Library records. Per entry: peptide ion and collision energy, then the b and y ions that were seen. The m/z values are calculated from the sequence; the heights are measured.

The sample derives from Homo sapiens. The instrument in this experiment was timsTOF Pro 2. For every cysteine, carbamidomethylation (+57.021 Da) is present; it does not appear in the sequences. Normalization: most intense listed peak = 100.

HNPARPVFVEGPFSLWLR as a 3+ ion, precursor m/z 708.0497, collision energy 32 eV
[252.11, 18] <b2>;
[337.18, 56] <b6^2>;
[459.76, 23] <y7^2>;
[488.27, 34] <y8^2>;
[509.78, 100] <b9^2>;
[576.30, 37] <b5>;
[587.37, 19] <y4>;
[602.81, 66] <b11^2>;
[674.40, 9] <y5>;
[936.02, 21] <y16^2>;
[975.54, 9] <y8>;
[993.04, 46] <y17^2>;
[1104.58, 19] <y9>;
[1204.62, 9] <b11>

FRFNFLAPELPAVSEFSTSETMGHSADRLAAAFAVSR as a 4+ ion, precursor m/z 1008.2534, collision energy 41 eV
[262.15, 12] <y2>;
[304.18, 54] <b2>;
[413.22, 56] <b6^2>;
[432.26, 46] <y4>;
[497.27, 11] <b8^2>;
[588.83, 47] <y11^2>;
[618.33, 88] <b10^2>;
[624.35, 58] <y12^2>;
[666.86, 100] <b11^2>;
[702.38, 53] <b12^2>;
[751.91, 80] <b13^2>;
[764.90, 27] <y15^2>;
[795.43, 13] <b14^2>;
[825.44, 12] <b6>;
[859.95, 11] <b15^2>;
[880.95, 35] <y17^2>;
[896.48, 31] <b7>;
[905.52, 12] <y9>;
[933.48, 36] <b16^2>;
[945.47, 65] <y18^2>;
[988.98, 45] <y19^2>;
[1039.51, 47] <y20^2>;
[1083.02, 11] <y21^2>;
[1122.57, 11] <b9>;
[1156.56, 28] <y22^2>;
[1221.08, 44] <y23^2>;
[1235.66, 61] <b10>;
[1264.60, 22] <y24^2>;
[1314.13, 12] <y25^2>;
[1348.64, 15] <b24^2>;
[1398.17, 12] <y27^2>;
[1502.82, 44] <b13>;
[1567.76, 30] <y30^2>

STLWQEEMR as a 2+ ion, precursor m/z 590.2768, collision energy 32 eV
[302.17, 14] <b3>;
[306.16, 37] <y2>;
[435.20, 30] <y3>;
[488.25, 65] <b4>;
[564.24, 55] <y4>;
[692.30, 76] <y5>;
[874.39, 6] <b7>;
[878.38, 100] <y6>;
[991.47, 30] <y7>

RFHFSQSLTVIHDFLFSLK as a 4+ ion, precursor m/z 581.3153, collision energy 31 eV
[294.66, 66] <b4^2>;
[304.18, 59] <b2>;
[347.23, 32] <y3>;
[402.20, 27] <b6^2>;
[441.24, 100] <b3>;
[445.72, 59] <b7^2>;
[494.30, 12] <y4>;
[503.77, 30] <y8^2>;
[552.78, 33] <b9^2>;
[560.31, 84] <y9^2>;
[588.30, 40] <b4>;
[607.38, 51] <y5>;
[660.37, 55] <y11^2>;
[675.34, 33] <b5>;
[754.45, 16] <y6>;
[760.43, 32] <y13^2>;
[784.90, 12] <b13^2>;
[858.44, 30] <b14^2>;
[1006.54, 37] <y8>;
[1104.56, 33] <b9>;
[1119.62, 12] <y9>

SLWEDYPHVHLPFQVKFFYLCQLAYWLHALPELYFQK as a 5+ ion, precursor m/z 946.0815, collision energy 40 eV
[201.12, 72] <b2>;
[275.17, 68] <y2>;
[387.20, 42] <b3>;
[422.24, 11] <y3>;
[516.25, 11] <b4>;
[554.81, 25] <y9^2>;
[585.30, 24] <y4>;
[623.33, 100] <y10^2>;
[631.27, 23] <b5>;
[632.79, 49] <b10^2>;
[698.39, 30] <y5>;
[772.92, 11] <y12^2>;
[794.34, 25] <b6>;
[889.97, 55] <y14^2>;
[924.48, 59] <y7>;
[924.96, 56] <b15^2>;
[946.51, 22] <y15^2>;
[1010.54, 13] <y16^2>;
[1037.57, 22] <y8>;
[1090.55, 10] <y17^2>;
[1108.60, 40] <y9>;
[1127.52, 25] <b9>;
[1147.10, 42] <y18^2>;
[1217.60, 12] <b19^2>;
[1228.63, 40] <y19^2>;
[1245.66, 24] <y10>;
[1264.57, 36] <b10>;
[1274.15, 33] <b20^2>;
[1302.16, 31] <y20^2>;
[1375.70, 32] <y21^2>;
[1377.66, 43] <b11>;
[1439.74, 42] <y22^2>

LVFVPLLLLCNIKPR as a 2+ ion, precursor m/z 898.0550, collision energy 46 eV
[213.16, 18] <b2>;
[272.17, 13] <y2>;
[360.23, 100] <b3>;
[400.27, 25] <y3>;
[459.30, 49] <b4>;
[513.35, 9] <y4>;
[556.35, 16] <b5>;
[669.43, 31] <b6>;
[782.52, 17] <b7>;
[787.42, 13] <y6>;
[895.60, 12] <b8>;
[900.51, 10] <y7>;
[1013.59, 4] <y8>;
[1126.68, 5] <y9>;
[1239.76, 5] <y10>;
[1336.81, 43] <y11>;
[1582.95, 10] <y13>